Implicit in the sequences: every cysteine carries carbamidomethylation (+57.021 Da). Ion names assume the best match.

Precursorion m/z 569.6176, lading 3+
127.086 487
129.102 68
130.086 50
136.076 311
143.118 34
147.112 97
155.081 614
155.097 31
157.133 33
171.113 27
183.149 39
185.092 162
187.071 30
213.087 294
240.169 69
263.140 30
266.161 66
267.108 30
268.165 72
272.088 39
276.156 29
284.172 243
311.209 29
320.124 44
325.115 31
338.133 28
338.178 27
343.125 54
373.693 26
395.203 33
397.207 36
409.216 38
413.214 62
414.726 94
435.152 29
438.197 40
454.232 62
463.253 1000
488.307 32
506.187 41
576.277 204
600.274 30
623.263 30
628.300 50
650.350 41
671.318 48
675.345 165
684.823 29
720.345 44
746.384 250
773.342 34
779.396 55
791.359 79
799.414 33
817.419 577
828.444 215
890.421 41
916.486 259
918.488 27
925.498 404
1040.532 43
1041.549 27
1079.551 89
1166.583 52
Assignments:
* 147.11 = y1
* 284.17 = y2
* 413.21 = y3
* 576.28 = y4
* 675.35 = y5
* 338.18 = y5²⁺
* 746.38 = y6
* 373.69 = y6²⁺
* 817.42 = y7
* 409.22 = y7²⁺
* 916.49 = y8
* 1079.55 = y9
* 1166.58 = y10
* 397.21 = b4
* 454.23 = b5
* 628.30 = b7
* 791.36 = b8
* 890.42 = b9
* 129.10 = y1-H2O
* 130.09 = y1-NH3
* 266.16 = y2-H2O
* 395.20 = y3-H2O
* 799.41 = y7-H2O
* 773.34 = b8-H2O
* 268.17 = PVA internal
* 320.12 = SSY-H2O internal
* 338.13 = SSY internal
* 136.08 = Y immonium
Candidate sequences:
- EPVAGSSYVAAVYEHK, probability 99%
PTMs: none
Molecular formula: C77H115N19O25
Precursor error: -0.1 ppm
Cleavages seen: 12 of 15
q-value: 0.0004
From protein: Biotinidase (btd, A0A8C4HJ99)
Residues whose order the peaks leave open: E1-A4

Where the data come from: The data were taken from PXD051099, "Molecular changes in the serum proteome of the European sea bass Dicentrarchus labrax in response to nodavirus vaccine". This one is from Dicentrarchus labrax. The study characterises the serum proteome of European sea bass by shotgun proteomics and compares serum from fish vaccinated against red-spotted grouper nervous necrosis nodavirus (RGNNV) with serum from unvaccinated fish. The sample: material: blood serum. Digested with trypsin. Data were collected on Orbitrap Exploris 480.